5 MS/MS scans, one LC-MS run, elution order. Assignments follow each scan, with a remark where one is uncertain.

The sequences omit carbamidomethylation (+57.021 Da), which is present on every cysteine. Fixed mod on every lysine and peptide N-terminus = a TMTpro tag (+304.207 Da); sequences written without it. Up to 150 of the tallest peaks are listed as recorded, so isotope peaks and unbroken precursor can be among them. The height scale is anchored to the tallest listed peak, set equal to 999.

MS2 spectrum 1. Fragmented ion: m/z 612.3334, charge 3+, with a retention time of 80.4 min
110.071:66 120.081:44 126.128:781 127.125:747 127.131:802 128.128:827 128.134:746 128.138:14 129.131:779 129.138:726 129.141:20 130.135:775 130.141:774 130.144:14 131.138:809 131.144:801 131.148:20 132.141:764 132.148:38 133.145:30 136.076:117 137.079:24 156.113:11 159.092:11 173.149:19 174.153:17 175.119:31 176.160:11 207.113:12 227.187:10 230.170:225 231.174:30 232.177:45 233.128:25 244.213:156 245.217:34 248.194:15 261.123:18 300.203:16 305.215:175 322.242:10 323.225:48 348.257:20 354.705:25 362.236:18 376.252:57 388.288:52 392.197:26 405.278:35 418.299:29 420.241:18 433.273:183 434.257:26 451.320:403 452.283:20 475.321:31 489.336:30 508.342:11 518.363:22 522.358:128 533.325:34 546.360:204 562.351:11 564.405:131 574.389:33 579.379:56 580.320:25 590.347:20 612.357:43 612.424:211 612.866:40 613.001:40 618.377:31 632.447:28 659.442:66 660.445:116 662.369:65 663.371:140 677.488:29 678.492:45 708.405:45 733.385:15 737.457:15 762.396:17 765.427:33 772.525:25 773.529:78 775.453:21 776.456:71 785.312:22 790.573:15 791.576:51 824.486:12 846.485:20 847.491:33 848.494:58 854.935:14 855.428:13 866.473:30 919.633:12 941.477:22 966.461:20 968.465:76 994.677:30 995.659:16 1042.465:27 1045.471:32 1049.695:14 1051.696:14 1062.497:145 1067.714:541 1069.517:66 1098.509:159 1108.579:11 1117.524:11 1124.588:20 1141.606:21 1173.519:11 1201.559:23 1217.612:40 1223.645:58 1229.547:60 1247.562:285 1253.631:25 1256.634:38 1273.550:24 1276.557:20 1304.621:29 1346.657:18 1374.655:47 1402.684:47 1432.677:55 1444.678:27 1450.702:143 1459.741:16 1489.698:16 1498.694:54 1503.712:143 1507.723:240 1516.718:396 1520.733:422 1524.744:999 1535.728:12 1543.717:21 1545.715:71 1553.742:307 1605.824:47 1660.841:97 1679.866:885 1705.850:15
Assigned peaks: y1 +K = 451.320 | y7 = 1217.612 | y8 +E = 1346.657 | y9 +L = 1459.741 | b1 +A = 376.252 | b2 +L = 489.336 | b3 +E = 618.377 | b7 = 1124.588 | b8 +E = 1253.631 | a1 = 348.257 | intact tag = 305.215 | reporter ion = 126.128 | reporter ion = 127.125 | reporter ion = 127.131 | reporter ion = 128.128 | reporter ion = 128.134 | reporter ion = 128.138 | reporter ion = 129.131 | reporter ion = 129.138 | reporter ion = 129.141 | reporter ion = 130.135 | reporter ion = 130.141 | reporter ion = 130.144 | reporter ion = 131.138 | reporter ion = 131.144 | reporter ion = 131.148 | reporter ion = 132.141 | reporter ion = 132.148 | reporter ion = 133.145
Possible sequences: {"ALEQQVEEMK and a sodium ion in place of a proton (+21.982 Da), position not fixed by the fragments": "long shot, 25%"}
Observed mass: 1833.978 Da

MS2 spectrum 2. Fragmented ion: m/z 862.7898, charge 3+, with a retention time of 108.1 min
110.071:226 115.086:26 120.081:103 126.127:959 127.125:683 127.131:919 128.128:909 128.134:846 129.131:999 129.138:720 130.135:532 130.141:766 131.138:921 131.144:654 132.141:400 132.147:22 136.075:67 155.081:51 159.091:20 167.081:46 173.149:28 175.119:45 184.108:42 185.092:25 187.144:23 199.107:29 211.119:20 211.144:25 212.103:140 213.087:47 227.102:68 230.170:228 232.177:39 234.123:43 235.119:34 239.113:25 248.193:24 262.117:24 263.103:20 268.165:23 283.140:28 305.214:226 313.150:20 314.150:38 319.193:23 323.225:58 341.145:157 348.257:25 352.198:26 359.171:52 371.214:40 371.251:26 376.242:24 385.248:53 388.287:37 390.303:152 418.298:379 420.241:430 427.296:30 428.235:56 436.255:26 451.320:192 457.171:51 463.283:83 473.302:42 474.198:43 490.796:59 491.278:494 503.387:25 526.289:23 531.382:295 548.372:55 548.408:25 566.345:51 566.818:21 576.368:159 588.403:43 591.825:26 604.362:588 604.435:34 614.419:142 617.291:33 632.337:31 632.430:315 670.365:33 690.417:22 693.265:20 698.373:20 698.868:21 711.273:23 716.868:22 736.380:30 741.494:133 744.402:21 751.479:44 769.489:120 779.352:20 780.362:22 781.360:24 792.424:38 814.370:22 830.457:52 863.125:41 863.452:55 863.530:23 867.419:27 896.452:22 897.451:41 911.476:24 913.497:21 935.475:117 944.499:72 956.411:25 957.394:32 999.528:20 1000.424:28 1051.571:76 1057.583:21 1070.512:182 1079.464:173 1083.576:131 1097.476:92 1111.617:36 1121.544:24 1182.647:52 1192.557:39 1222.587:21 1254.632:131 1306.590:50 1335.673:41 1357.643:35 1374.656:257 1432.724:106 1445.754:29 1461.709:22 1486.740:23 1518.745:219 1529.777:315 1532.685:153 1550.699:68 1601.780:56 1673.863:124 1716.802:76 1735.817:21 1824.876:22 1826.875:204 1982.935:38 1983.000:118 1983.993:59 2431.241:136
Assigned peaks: y1 +K = 451.320 | y2 +D = 566.345 | y5 +FAE = 913.497 | y7 +AD[+21.9819] = 1121.544 | y8 +T = 1222.587 | y9 +L = 1335.673 | y10 +P = 1432.724 | y10++ = 716.868 | y11 +P = 1529.777 | y15 = 1983.000 | b1 +D = 420.241 | b2 +A = 491.278 | b3 +I = 604.362 | b5 +PE = 830.457 | b6 +N = 944.499 | b7 +L = 1057.583 | b13 = 1673.863 | a2 = 463.283 | a3 = 576.368 | int. PEN = 341.145 | int. TAD[+21.9819]F = 457.171 | int. PPLTAD[+21.9819] = 617.291 | imm(F) = 120.081 | intact tag = 305.214 | reporter ion = 126.127 | reporter ion = 127.125 | reporter ion = 127.131 | reporter ion = 128.128 | reporter ion = 128.134 | reporter ion = 129.131 | reporter ion = 129.138 | reporter ion = 130.135 | reporter ion = 130.141 | reporter ion = 131.138 | reporter ion = 131.144 | reporter ion = 132.141 | reporter ion = 132.147 | y15 M+1 = 1983.993
Possible sequences: {"DAIPENLPPLTADFAEDK with a sodium ion in place of a proton (+21.982 Da); the site is not settled": "very likely, 90%"}
Protein: Albumin (ALB, P02769); Residues: 319-336; Observed mass: 2585.348 Da

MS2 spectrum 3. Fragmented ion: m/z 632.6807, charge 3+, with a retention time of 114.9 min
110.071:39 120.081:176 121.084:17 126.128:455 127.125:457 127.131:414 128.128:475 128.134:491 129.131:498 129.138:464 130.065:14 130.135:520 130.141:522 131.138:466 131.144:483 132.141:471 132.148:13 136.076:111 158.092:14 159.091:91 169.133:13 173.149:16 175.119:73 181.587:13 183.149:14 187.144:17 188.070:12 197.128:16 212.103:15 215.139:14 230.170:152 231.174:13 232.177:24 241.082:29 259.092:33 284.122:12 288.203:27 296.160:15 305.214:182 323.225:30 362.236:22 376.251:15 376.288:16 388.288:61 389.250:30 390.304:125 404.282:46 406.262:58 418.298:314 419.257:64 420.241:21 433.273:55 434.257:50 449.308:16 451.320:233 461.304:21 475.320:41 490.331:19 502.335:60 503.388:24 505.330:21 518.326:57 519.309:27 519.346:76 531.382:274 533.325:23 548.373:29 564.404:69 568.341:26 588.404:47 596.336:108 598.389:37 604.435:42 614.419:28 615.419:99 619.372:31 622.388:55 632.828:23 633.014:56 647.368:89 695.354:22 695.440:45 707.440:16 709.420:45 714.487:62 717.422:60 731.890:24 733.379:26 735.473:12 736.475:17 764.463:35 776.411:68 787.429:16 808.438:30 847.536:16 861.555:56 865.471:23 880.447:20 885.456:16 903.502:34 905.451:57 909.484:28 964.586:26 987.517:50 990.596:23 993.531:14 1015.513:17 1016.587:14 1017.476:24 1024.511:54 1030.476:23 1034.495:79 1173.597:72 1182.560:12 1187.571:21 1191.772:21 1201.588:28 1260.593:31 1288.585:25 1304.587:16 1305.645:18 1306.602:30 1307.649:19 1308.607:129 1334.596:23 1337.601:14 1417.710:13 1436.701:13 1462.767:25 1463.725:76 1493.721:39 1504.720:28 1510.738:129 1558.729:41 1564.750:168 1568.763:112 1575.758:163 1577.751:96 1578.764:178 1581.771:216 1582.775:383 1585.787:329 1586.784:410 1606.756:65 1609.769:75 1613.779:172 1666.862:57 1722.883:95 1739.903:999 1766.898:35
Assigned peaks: y1 +R = 175.119 | y2 +L = 288.203 | y3 +T = 389.250 | y4 +L = 502.335 | y5 +L = 615.419 | y6 +V = 714.487 | y7 +F = 861.555 | y8 +E = 990.596 | b1 +N = 419.257 | b2 +V = 518.326 | b3 +E = 647.368 | b4 +E = 776.411 | b5 +E = 905.451 | b6 +E = 1034.495 | y1-NH3 = 158.092 | y5-NH3 = 598.389 | b6-NH3 = 1017.476 | a2 = 490.331 | a3 = 619.372 | imm(F) = 120.081 | intact tag = 305.214 | reporter ion = 126.128 | reporter ion = 127.125 | reporter ion = 127.131 | reporter ion = 128.128 | reporter ion = 128.134 | reporter ion = 129.131 | reporter ion = 129.138 | reporter ion = 130.135 | reporter ion = 130.141 | reporter ion = 131.138 | reporter ion = 131.144 | reporter ion = 132.141 | reporter ion = 132.148 | imm(F) M+1 = 121.084
Possible sequences: {"NVEEEEFVLLTLR at M+1": "very likely, 85%"}
PTMs: only the fixed ones; Elemental formula: C79[13C]7H140N18[15N]2O27; Intensity explained: 48%; Protein: Interleukin-1 receptor accessory protein (Il1rap, Q61730); Residues: 414-426; Observed mass: 1895.020 Da (M+1 peak)

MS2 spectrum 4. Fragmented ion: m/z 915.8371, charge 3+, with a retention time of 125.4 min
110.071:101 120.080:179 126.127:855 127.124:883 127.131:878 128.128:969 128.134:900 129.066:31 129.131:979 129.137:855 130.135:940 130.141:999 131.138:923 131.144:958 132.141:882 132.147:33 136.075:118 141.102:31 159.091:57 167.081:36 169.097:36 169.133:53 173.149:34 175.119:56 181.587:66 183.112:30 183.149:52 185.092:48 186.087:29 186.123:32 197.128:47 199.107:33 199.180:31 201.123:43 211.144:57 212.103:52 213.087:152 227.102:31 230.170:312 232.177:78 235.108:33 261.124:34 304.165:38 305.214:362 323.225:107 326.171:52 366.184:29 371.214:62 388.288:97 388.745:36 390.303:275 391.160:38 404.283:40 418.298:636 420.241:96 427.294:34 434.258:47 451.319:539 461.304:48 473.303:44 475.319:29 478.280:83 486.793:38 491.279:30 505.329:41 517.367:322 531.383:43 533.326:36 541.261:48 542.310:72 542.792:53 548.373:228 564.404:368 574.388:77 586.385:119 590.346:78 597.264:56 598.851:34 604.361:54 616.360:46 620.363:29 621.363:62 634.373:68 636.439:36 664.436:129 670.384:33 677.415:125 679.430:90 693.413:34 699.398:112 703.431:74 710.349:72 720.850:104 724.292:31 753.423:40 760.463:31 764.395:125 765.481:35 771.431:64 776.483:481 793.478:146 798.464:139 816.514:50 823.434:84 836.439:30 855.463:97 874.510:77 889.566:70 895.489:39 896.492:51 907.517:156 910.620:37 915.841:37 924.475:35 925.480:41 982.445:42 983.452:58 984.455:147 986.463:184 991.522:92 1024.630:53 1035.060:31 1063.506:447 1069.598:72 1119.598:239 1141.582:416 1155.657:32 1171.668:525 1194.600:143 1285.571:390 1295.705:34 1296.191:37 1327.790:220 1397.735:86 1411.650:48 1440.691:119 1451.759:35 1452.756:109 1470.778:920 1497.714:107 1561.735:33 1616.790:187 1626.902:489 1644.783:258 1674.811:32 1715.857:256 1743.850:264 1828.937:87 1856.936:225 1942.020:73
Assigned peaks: y1 +K = 451.319 | y2 +L = 564.404 | y3 +D = 679.430 | y4 +P = 776.483 | y4++ = 388.745 | y5 +I = 889.566 | y12 = 1626.902 | b1 +I = 418.298 | b2 +V = 517.367 | b3 +F = 664.436 | b4 +E = 793.478 | b5 +N = 907.517 | b7 +PD = 1119.598 | b10 +PSD[+21.9819] = 1440.691 | b11 +G = 1497.714 | b12 +F = 1644.783 | b13 +V = 1743.850 | b14 +L = 1856.936 | a1 = 390.303 | a3 = 636.439 | a4 = 765.481 | a12 = 1616.790 | a13 = 1715.857 | a14 = 1828.937 | prec+++ = 915.841 | int. GFV = 304.165 | int. IPD = 326.171 | int. FEN = 391.160 | imm(F) = 120.080 | intact tag = 305.214 | reporter ion = 126.127 | reporter ion = 127.124 | reporter ion = 127.131 | reporter ion = 128.128 | reporter ion = 128.134 | reporter ion = 129.131 | reporter ion = 129.137 | reporter ion = 130.135 | reporter ion = 130.141 | reporter ion = 131.138 | reporter ion = 131.144 | reporter ion = 132.141 | reporter ion = 132.147
Possible sequences: {"IVFENPDPSDGFVLIPDLK, carrying a sodium ion in place of a proton (+21.982 Da) at an undetermined site": "very likely, 90%"}
Protein: m7GpppX diphosphatase (Dcps, Q9DAR7); Residues: 188-206; Observed mass: 2744.489 Da

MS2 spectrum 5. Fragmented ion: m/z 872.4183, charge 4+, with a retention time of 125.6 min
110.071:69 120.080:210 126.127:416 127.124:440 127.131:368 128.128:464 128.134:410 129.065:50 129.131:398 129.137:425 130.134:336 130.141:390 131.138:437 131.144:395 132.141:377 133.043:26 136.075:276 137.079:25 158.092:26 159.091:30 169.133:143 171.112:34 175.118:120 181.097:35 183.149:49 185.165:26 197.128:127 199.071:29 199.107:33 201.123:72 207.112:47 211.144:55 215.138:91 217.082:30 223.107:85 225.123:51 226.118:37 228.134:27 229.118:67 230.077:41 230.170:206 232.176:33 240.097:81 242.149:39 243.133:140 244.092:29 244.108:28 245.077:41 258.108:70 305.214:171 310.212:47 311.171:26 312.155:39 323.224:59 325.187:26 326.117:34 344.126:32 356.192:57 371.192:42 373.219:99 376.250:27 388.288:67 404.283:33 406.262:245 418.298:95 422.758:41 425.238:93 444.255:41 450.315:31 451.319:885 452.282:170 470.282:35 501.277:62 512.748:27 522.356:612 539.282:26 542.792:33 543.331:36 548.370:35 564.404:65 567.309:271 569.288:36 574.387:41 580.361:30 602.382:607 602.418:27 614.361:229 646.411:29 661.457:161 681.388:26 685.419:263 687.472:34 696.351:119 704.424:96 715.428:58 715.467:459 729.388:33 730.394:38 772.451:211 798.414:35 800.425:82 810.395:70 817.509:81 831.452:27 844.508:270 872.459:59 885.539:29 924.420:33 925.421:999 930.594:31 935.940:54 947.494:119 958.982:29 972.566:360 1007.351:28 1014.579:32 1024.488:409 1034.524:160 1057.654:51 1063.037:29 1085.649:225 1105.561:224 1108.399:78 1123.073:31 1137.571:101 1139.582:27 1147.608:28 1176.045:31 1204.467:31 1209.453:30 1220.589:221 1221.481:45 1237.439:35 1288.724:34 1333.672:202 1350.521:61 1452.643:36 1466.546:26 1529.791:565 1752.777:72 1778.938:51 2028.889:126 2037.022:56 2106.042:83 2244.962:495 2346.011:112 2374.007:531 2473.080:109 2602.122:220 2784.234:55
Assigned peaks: y1 +K = 451.319 | y2 +A = 522.356 | y3 +Y = 685.419 | y4 +S = 772.451 | y5 +L = 885.539 | y6 +E = 1014.579 | b1 +F = 452.282 | b2 +D = 567.309 | b3 +E = 696.351 | b4 +N = 810.395 | b5 +D = 925.421 | b6 +V = 1024.488 | b7 +I = 1137.571 | b14 = 2028.889 | b16 +TD = 2244.962 | b17 +E = 2374.007 | b18 +V = 2473.080 | b19 +E = 2602.122 | b21-H2O = 2784.234 | a17 = 2346.011 | int. IT-H2O = 197.128 | int. TD-H2O = 199.071 | int. LS = 201.123 | int. IT = 215.138 | int. TD = 217.082 | int. EL-H2O = 225.123 | int. EV = 229.118 | int. ND = 230.077 | int. EL = 243.133 | int. EN = 244.092 | int. DE = 245.077 | imm(F) = 120.080 | imm(C(cam)) = 133.043 | imm(Y) = 136.075 | intact tag = 305.214 | reporter ion = 126.127 | reporter ion = 127.124 | reporter ion = 127.131 | reporter ion = 128.128 | reporter ion = 128.134 | reporter ion = 129.131 | reporter ion = 129.137 | reporter ion = 130.134 | reporter ion = 130.141 | reporter ion = 131.138 | reporter ion = 131.144 | reporter ion = 132.141 | imm(Y) M+1 = 137.079
Possible sequences: {"FDENDVITCFANFETDEVELSYAK with a sodium ion in place of a proton (+21.982 Da) (unlocalised)": "very likely, 90%"}
Protein: Heterogeneous nuclear ribonucleoprotein U (Hnrnpu, Q8VEK3); Residues: 376-399; Observed mass: 3485.644 Da

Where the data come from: The biological material was derived from Mus musculus. Experimental condition: material: chondrocytes; extract: total protein (unenriched); fraction: 08. Digest: trypsin. Analysis was carried out on Orbitrap Fusion Lumos.